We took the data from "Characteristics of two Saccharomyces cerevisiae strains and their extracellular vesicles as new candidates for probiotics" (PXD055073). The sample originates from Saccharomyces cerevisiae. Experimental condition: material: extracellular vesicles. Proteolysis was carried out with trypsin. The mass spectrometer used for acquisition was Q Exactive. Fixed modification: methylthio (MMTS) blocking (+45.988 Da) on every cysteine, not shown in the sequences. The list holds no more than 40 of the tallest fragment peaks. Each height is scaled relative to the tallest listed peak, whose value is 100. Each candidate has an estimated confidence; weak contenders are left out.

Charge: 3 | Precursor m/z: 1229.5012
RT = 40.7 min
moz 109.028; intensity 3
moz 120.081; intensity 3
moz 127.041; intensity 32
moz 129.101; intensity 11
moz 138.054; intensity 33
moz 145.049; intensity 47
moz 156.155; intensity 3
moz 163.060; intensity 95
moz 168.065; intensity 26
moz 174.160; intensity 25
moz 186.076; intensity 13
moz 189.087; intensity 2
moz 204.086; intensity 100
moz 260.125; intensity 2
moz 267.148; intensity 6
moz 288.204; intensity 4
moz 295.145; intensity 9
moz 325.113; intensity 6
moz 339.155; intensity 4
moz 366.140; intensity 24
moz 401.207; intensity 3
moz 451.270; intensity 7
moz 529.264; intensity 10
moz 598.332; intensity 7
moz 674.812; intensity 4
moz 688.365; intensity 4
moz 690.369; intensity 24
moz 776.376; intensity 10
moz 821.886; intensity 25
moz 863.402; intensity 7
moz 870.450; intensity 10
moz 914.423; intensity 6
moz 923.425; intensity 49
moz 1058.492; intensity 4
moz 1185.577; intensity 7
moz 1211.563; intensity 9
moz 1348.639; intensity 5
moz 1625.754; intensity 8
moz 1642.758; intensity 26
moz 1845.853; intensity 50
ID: FFYSNNGSQFYIR plus an N-glycan near 2044 Da; its composition is open (highly likely)
Neutral mass: 3685.482 Da
Peak identities: 288.204: y(2), 451.270: y(3), 598.332: y(4), 870.450: y(7), 1185.577: y(10), 1348.639: y(11), 674.812: y(11)++, 295.145: b(2), 267.148: a(2), 138.054: HexNAc fragment, 168.065: HexNAc-2H2O, 186.076: HexNAc-H2O, 204.086: HexNAc, 366.140: HexHexNAc, 821.886: Y0++, 923.425: Y1++, 1642.758: Y0, 1845.853: Y1, 120.081: Imm-F